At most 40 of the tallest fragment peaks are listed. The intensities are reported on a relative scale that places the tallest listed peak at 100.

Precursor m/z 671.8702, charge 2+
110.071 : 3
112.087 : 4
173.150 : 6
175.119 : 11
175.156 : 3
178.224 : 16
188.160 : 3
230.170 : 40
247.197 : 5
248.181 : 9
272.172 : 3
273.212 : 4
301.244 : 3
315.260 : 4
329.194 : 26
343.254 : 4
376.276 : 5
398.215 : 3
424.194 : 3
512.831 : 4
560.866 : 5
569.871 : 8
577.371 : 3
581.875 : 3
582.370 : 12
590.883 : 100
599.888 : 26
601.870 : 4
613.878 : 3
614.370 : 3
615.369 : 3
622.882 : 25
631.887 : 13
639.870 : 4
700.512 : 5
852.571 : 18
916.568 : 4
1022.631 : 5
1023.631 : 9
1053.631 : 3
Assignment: [TMT6plex]-LK[TMT6plex]M[Oxidation]S[Phospho]PGR
Probability correct: 0.99
Other possibilities: nothing close
PTMs: a TMT 6/10/11-plex tag on the N-terminus, a TMT 6/10/11-plex tag on K2, oxidation on M3 and phosphorylation on S4
Formula: C49[13C]8H102N13[15N]2O17PS
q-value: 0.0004
Protein match: Transcription factor 20 (Tcf20, Q9EPQ8)
Position in protein: 1044-1050
Organism: Mus musculus
Identified fragments:
y1 +R	175.119
y3 +PG	329.194
b1 +[TMT6plex]-L	343.254
b2 +K[TMT6plex]	700.512
y4-H3PO4	398.215
b4-H3PO4	916.568
a1	315.260
precursor-H3PO4++	622.882
precursor-CH4SO++	639.870
Imm-R-NH3	112.087
tag ion	230.170

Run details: The origin of the sample is Mus musculus. Conditions of this sample: strain: mouse embryonic fibroblasts; material: cells; medium: 25 mM glucose medium; extract: Fe-NTA phosphopeptide enrichment; mixed genotypes: IRE1 knockout and IRE1 knockout with IRE1-HA re-expression. Peptides were generated by digestion with trypsin. Acquisition: HCD on Orbitrap Fusion Lumos.